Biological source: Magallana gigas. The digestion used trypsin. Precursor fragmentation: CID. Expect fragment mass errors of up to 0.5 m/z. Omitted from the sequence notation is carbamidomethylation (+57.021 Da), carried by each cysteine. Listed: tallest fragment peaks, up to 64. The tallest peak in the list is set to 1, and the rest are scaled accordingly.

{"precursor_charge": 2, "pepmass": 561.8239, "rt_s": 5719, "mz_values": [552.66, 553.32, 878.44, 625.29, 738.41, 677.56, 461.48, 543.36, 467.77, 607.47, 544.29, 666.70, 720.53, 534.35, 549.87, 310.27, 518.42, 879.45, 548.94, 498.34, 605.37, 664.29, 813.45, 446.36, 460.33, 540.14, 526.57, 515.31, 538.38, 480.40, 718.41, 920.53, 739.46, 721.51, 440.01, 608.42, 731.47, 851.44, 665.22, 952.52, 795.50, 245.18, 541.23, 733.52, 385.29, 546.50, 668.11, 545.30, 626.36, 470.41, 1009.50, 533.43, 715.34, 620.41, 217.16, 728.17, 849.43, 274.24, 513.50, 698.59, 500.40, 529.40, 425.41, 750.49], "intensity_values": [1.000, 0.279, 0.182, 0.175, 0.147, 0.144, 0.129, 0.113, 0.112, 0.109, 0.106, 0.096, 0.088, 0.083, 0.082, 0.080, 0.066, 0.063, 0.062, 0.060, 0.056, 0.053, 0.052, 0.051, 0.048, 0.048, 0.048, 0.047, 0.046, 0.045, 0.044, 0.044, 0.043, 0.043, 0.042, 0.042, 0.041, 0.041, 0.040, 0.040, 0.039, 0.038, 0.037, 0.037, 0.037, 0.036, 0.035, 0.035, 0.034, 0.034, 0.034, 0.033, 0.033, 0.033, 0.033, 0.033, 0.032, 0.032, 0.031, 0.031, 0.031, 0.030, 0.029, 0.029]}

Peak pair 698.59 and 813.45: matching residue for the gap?
Difference 114.86, in line with aspartate (D) (residue mass 115.03).

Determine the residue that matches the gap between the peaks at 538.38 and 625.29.
Gap 86.91: serine (S), residue mass 87.03.

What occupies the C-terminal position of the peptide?
Lysine (K).

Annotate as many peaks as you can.
- precursor-H2O++, 552.66
- y5, 625.29
- y6, 738.41
- y8-H2O++, 467.77
- y2, 310.27
- b5, 498.34
- b8, 813.45
- y4, 538.38
- b5-H2O, 480.40
- y6 iso1, 739.46
- y7, 851.44
- y8, 952.52
- b8-H2O, 795.50
- b4, 385.29
- y5 iso1, 626.36
- y9, 1009.50
- b7, 698.59

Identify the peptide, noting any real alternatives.
IGTLISLDYK - very strong

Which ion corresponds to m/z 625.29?
The identity of the m/z 625.29 peak is y5: the last 5 residues (SLDYK), charge 1+.